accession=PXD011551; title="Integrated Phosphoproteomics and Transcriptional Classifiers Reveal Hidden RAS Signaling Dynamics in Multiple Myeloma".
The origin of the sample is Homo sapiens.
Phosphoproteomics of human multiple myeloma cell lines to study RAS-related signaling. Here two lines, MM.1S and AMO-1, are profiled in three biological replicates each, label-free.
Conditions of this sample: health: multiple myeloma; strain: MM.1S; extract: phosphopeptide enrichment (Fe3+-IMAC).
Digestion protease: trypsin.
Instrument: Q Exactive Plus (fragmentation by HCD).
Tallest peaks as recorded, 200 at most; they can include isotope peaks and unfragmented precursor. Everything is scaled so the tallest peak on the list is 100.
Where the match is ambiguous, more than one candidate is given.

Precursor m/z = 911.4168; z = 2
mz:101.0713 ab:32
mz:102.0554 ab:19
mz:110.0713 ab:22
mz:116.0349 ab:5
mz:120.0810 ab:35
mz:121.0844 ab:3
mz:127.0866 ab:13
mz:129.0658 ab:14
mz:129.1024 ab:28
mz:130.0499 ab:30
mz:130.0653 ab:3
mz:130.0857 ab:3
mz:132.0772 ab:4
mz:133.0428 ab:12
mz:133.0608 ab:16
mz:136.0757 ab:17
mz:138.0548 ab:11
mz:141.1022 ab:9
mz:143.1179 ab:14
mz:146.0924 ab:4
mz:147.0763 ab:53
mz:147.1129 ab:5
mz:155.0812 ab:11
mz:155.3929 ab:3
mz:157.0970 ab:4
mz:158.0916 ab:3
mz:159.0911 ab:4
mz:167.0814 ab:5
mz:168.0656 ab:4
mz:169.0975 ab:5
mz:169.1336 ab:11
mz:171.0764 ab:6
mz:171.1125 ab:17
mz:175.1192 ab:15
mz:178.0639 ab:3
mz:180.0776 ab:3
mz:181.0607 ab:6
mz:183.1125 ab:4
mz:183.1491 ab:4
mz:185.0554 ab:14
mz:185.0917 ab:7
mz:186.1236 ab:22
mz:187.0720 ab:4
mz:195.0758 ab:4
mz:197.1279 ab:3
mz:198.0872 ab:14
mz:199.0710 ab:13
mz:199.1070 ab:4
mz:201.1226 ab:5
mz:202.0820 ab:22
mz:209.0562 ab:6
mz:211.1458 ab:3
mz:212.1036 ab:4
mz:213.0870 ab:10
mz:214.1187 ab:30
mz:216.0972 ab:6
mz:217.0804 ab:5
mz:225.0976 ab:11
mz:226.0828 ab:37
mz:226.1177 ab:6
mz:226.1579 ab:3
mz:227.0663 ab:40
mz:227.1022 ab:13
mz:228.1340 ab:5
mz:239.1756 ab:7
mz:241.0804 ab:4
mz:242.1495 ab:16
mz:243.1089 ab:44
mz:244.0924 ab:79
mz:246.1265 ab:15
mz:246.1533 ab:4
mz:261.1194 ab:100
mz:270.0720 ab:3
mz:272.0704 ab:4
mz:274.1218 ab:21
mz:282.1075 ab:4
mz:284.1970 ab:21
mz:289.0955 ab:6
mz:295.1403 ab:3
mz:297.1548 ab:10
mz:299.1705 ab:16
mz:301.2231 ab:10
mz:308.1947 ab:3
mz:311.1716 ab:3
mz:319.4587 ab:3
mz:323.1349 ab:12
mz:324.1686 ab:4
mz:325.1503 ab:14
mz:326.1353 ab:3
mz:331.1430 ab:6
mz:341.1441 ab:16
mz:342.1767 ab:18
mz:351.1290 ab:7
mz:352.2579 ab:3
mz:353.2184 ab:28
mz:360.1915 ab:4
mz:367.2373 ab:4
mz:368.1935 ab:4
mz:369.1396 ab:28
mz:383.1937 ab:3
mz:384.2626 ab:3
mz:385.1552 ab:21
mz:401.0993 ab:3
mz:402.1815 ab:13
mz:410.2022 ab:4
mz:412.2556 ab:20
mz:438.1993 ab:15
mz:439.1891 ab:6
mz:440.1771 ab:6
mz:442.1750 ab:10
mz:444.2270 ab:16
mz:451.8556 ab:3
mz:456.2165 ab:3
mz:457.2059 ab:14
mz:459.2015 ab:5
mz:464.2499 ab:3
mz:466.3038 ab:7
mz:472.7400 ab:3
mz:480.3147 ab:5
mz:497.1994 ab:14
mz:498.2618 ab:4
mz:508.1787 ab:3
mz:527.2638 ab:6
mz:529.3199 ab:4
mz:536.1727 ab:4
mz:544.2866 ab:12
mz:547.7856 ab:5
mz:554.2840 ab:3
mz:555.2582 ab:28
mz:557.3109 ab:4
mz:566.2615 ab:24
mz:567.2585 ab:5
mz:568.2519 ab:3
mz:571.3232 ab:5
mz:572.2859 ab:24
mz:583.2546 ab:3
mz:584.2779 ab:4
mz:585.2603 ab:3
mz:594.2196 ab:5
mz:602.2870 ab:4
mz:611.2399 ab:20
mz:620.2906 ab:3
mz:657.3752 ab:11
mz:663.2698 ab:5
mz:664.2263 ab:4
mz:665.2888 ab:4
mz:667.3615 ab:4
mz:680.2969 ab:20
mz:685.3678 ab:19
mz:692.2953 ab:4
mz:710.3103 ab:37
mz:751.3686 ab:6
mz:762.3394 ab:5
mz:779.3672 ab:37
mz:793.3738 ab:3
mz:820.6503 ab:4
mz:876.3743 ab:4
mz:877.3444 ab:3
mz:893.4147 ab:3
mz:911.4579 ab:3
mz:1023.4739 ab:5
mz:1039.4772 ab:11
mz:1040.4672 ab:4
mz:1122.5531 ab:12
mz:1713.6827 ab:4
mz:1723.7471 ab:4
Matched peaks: 147.08 (y1), 261.12 (y2), 360.19 (y3), 602.29 (y5), 171.11 (b2), 284.20 (b3), 412.26 (b4), 572.29 (b5), 685.37 (b6), 129.07 (y1-H2O), 130.05 (y1-NH3), 243.11 (y2-H2O), 244.09 (y2-NH3), 342.18 (y3-H2O), 456.22 (y4-H2O), 457.21 (y4-NH3), 585.26 (y5-NH3), 1039.48 (y10-H3PO4), 555.26 (b5-NH3), 667.36 (b6-H2O), 1122.55 (b11-H3PO4), 143.12 (a2), 384.26 (a4), 657.38 (a6), 299.17 (internal GLQ), 402.18 (internal LQC[Carbamidomethyl]), 459.20 (internal GLQC[Carbamidomethyl]), 536.17 (internal PS[Phospho]DGV), 101.07 (immonium Q), 133.04 (immonium C(cam))
Call: LGLQC[Carbamidomethyl]LPS[Phospho]DGVQNVNQ, 0.99
Modifications: carbamidomethylation on C5 and phosphorylation on S8
Formula: C72H121N22O29PS
Calculated mass: 1820.8128 Da
Precursor error: +3.4 ppm
Bonds covered: 9 of 15
Protein match: Reduced folate transporter (SLC19A1, P41440)
Measured neutral mass: 1820.819 Da
Residues whose order the peaks leave open: L1-G2, P7-V11, Q12-N13